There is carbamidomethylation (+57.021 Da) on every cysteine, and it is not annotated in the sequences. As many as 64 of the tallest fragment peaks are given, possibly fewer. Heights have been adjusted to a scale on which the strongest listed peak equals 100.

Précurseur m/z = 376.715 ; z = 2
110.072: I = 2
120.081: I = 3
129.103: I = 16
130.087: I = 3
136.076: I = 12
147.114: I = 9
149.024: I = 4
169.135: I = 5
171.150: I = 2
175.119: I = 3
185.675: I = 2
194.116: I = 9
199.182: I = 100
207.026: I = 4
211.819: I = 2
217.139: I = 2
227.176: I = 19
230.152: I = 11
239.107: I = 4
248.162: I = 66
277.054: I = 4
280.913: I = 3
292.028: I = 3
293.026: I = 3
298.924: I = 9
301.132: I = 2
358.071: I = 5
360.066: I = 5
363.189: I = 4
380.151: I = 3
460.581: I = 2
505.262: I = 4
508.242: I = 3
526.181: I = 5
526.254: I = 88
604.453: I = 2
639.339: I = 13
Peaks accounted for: 147.114: y1 | 248.162: y2 | 363.189: y3 | 526.254: y4 | 639.339: y5 | 227.176: b2 | 129.103: y1-H2O | 130.087: y1-NH3 | 230.152: y2-H2O | 508.242: y4-H2O | 199.182: a2 | 380.151: int(YDT) | 136.076: imm. Y
Top hit: LIYDTK
Posterior probability: 99%
Modifications: none
Taxon: Homo sapiens
Neutral mass: 751.415 Da

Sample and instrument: The specimen is from Homo sapiens. The enzyme used for digestion was trypsin. The fragments were produced by HCD.